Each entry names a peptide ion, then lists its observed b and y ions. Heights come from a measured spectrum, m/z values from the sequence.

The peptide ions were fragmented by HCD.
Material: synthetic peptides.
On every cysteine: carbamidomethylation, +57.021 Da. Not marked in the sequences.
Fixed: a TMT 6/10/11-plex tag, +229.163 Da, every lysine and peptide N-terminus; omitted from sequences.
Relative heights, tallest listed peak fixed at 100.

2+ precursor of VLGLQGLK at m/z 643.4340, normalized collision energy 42
329.239 (rel. 100) = b1
376.276 (rel. 50) = y1
442.323 (rel. 28) = b2
489.360 (rel. 10) = y2
499.344 (rel. 38) = b3
546.381 (rel. 31) = y3
612.428 (rel. 16) = b4
674.440 (rel. 14) = y4
740.487 (rel. 11) = b5
787.524 (rel. 5) = y5
797.508 (rel. 10) = b6
844.545 (rel. 15) = y6
910.592 (rel. 3) = b7
957.629 (rel. 12) = y7

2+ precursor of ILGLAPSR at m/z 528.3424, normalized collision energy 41
175.119 (rel. 76) = y1
262.151 (rel. 3) = y2
343.254 (rel. 76) = b1
359.204 (rel. 32) = y3
430.241 (rel. 15) = y4
456.338 (rel. 31) = b2
513.360 (rel. 100) = b3
543.325 (rel. 8) = y5
600.346 (rel. 42) = y6
626.444 (rel. 96) = b4
697.481 (rel. 67) = b5
713.430 (rel. 70) = y7

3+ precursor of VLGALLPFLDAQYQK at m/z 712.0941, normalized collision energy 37
329.239 (rel. 9) = b1
334.202 (rel. 1) = y3^2
376.276 (rel. 36) = y1
442.323 (rel. 7) = b2
499.344 (rel. 7) = b3
504.334 (rel. 44) = y2
570.381 (rel. 48) = b4
667.398 (rel. 50) = y3
683.465 (rel. 98) = b5
795.456 (rel. 17) = y4
796.549 (rel. 100) = b6
866.493 (rel. 14) = y5
981.520 (rel. 16) = y6
1040.671 (rel. 9) = b8
1094.604 (rel. 6) = y7
1153.755 (rel. 1) = b9
1241.673 (rel. 2) = y8
1268.782 (rel. 2) = b10
1338.725 (rel. 4) = y9

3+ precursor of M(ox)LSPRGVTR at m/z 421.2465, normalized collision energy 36
175.119 (rel. 82) = y1
276.167 (rel. 18) = y2
343.209 (rel. 82) = y6^2
375.235 (rel. 12) = y3
377.206 (rel. 35) = b1
386.725 (rel. 41) = y7^2
432.257 (rel. 100) = y4
443.267 (rel. 59) = y8^2
490.290 (rel. 35) = b2
577.322 (rel. 12) = b3

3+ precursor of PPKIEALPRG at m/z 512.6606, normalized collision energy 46
232.140 (rel. 4) = y2
327.223 (rel. 6) = b1
329.193 (rel. 36) = y3
391.270 (rel. 32) = b3^2
442.277 (rel. 9) = y4
447.812 (rel. 20) = b4^2
512.334 (rel. 100) = b5^2
513.314 (rel. 66) = y5
547.852 (rel. 37) = b6^2
556.853 (rel. 4) = y8^2
604.394 (rel. 6) = b7^2
605.379 (rel. 23) = y9^2
642.357 (rel. 21) = y6
755.441 (rel. 23) = y7
1023.660 (rel. 6) = b5
1112.699 (rel. 4) = y8
1209.752 (rel. 31) = y9

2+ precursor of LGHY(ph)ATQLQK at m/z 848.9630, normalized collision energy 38
343.254 (rel. 80) = b1
376.276 (rel. 100) = y1
400.276 (rel. 57) = b2
476.728 (rel. 4) = b6^2
504.334 (rel. 63) = y2
537.335 (rel. 65) = b3
540.758 (rel. 4) = b7^2
617.418 (rel. 48) = y3
649.329 (rel. 9) = y8^2
677.840 (rel. 10) = y9^2
745.477 (rel. 27) = y4
780.364 (rel. 33) = b4
846.525 (rel. 43) = y5
851.401 (rel. 19) = b5
917.562 (rel. 39) = y6
952.449 (rel. 14) = b6
1080.508 (rel. 25) = b7
1160.591 (rel. 18) = y7
1193.592 (rel. 17) = b8
1297.650 (rel. 10) = y8
1321.650 (rel. 14) = b9
1354.672 (rel. 18) = y9

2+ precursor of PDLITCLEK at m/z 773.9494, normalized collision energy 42
376.276 (rel. 33) = y1
442.250 (rel. 100) = b2
505.318 (rel. 12) = y2
555.334 (rel. 36) = b3
618.402 (rel. 7) = y3
668.418 (rel. 16) = b4
769.466 (rel. 7) = b5
778.433 (rel. 9) = y4
879.481 (rel. 13) = y5
929.496 (rel. 6) = b6
992.565 (rel. 4) = y6
1042.580 (rel. 3) = b7
1105.649 (rel. 4) = y7
1171.623 (rel. 3) = b8
1220.676 (rel. 1) = y8

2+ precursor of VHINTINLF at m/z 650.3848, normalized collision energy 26
166.086 (rel. 1) = y1
279.170 (rel. 4) = y2
347.216 (rel. 4) = b4^2
393.213 (rel. 3) = y3
397.740 (rel. 17) = b5^2
454.282 (rel. 10) = b6^2
466.298 (rel. 4) = b2
511.303 (rel. 100) = b7^2
567.845 (rel. 45) = b8^2
579.382 (rel. 5) = b3
693.424 (rel. 5) = b4
794.472 (rel. 7) = b5
907.556 (rel. 17) = b6
1021.599 (rel. 8) = b7